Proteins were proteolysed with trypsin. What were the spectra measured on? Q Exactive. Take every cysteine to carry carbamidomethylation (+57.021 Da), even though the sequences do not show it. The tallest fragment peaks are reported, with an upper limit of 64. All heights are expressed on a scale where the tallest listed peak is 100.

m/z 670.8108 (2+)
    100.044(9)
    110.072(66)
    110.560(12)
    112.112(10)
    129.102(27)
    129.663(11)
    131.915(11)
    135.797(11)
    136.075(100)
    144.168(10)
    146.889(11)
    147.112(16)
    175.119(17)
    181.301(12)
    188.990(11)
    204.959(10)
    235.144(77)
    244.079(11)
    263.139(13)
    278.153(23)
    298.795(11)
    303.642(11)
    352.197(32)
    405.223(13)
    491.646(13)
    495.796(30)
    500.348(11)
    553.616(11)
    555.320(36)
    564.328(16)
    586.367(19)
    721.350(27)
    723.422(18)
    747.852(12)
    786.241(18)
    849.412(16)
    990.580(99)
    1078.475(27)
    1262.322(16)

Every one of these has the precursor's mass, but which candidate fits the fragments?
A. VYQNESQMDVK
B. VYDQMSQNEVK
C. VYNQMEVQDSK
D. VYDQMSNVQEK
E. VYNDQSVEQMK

E; VYNDQSVEQMK.

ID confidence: confident, 99%
Explained peaks:
- y1-18, 129.102
- imm(Y), 136.075
- y1, 147.112
- a2, 235.144
- b2, 263.139
- y2, 278.153
- y6, 721.350
- y7, 849.412
- y9, 1078.475